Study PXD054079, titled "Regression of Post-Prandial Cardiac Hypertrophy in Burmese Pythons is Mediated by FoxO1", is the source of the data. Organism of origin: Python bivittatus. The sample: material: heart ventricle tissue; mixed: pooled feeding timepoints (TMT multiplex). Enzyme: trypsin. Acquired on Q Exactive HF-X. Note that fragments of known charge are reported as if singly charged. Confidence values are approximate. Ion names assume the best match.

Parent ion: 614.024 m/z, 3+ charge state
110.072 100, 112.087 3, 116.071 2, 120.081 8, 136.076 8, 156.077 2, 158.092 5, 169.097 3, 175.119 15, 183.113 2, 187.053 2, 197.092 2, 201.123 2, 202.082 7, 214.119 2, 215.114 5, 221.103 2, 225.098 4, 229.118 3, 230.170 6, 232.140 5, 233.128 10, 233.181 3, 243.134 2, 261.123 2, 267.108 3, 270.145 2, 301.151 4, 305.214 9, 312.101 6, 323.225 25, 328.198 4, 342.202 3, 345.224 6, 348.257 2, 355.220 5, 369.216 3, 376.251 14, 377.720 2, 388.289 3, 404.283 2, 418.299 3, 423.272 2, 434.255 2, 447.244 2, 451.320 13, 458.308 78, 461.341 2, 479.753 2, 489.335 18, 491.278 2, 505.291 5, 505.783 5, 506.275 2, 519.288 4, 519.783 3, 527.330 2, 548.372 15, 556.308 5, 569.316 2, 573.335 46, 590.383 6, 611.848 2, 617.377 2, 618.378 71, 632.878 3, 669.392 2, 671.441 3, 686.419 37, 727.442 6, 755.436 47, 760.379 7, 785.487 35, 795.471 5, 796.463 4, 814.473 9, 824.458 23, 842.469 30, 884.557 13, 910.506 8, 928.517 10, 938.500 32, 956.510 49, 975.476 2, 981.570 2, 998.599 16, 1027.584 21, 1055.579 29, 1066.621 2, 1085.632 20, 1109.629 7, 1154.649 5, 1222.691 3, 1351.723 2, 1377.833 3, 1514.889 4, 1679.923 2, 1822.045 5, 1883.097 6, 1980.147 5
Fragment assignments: imm H at 110.072 | imm R-NH3 at 112.087 | y1-NH3 at 158.092 | y1 at 175.119 | int. IN[Deamidated]-CO at 201.123 | int. SN at 202.082 | int. NV at 214.119 | y2-NH3 at 215.114 | int. HS at 225.098 | int. IN[Deamidated] at 229.118 | y2 at 232.140 | int. LE at 243.134 | int. EH at 267.108 | int. SNV at 301.151 | cleaved tag at 305.214 | y3-NH3 at 328.198 | int. IN[Deamidated]L at 342.202 | y3 at 345.224 | a1 at 348.257 | b4-H2O^2+ at 369.216 | b1 at 376.251 | y4 at 458.308 | a2 at 461.341 | b2 at 489.335 | b7-H2O^2+ at 519.288 | b7-NH3^2+ at 519.783 | y5-NH3 at 556.308 | b8-NH3^2+ at 569.316 | y5 at 573.335 | a3 at 590.383 | y11^2+ at 611.848 | b3 at 618.378 | y6-NH3 at 669.392 | y6 at 686.419 | a4 at 727.442 | b4 at 755.436 | y7 at 785.487 | a5 at 814.473 | b5-H2O at 824.458 | b5 at 842.469 | y8 at 884.557 | a6 at 928.517 | b6-H2O at 938.500 | b6 at 956.510 | y9-NH3 at 981.570 | y9 at 998.599 | a7 at 1027.584 | b7 at 1055.579 | y10 at 1085.632 | b8 at 1154.649 | y11 at 1222.691 | y12 at 1351.723
Suggested sequence: [TMTpro]-ALEHSNVVIN[Deamidated]LIGR (confidence 99%)
PTMs: a TMTpro tag on the N-terminus and deamidation on N10
Elemental formula: C75[13C]7H139N21[15N]2O24
Monoisotopic mass: 1839.0539 Da
Intensity explained: 79%
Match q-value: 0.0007
Protein match: NADH dehydrogenase [ubiquinone] 1 alpha subcomplex subunit 9, mitochondrial (NDUFA9, A0A9F5J0N8)
Organism: Python bivittatus
Observed mass: 1839.050 Da
Residues the ladder does not order: none